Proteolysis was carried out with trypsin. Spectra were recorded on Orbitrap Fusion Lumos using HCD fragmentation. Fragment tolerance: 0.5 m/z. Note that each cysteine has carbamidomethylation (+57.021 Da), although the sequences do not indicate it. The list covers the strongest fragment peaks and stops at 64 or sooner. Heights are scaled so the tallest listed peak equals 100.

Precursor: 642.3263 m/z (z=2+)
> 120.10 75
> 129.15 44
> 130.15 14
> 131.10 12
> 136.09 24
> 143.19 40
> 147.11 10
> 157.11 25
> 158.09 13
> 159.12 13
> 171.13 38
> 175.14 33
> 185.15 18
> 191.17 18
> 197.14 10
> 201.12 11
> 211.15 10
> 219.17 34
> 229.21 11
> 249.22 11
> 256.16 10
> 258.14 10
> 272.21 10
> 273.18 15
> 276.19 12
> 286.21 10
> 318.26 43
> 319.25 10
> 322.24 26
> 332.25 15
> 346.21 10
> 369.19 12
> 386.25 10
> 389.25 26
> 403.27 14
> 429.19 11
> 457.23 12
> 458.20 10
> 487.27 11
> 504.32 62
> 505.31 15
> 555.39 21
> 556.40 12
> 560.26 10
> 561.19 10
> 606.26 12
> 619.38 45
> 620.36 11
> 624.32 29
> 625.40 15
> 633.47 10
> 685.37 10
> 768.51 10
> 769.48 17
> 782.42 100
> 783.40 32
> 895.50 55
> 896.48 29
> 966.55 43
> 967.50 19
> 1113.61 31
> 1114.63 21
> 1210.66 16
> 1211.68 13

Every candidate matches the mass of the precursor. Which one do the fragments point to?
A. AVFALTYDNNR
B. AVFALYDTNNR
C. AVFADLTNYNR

B fits best.

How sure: very strong
Interpreted peaks: 175.14: y1 | 403.27: y3 | 504.32: y4 | 619.38: y5 | 782.42: y6 | 895.50: y7 | 966.55: y8 | 1113.61: y9 | 171.13: b2 | 318.26: b3 | 389.25: b4 | 157.11: y1-H2O | 272.21: y2-NH3 | 386.25: y3-NH3 | 487.27: y4-NH3 | 143.19: a2 | 633.47: precursor-H2O²⁺ | 120.10: immonium F | 136.09: immonium Y | 505.31: y4 13C | 620.36: y5 13C | 783.40: y6 13C | 896.48: y7 13C | 967.50: y8 13C | 1114.63: y9 13C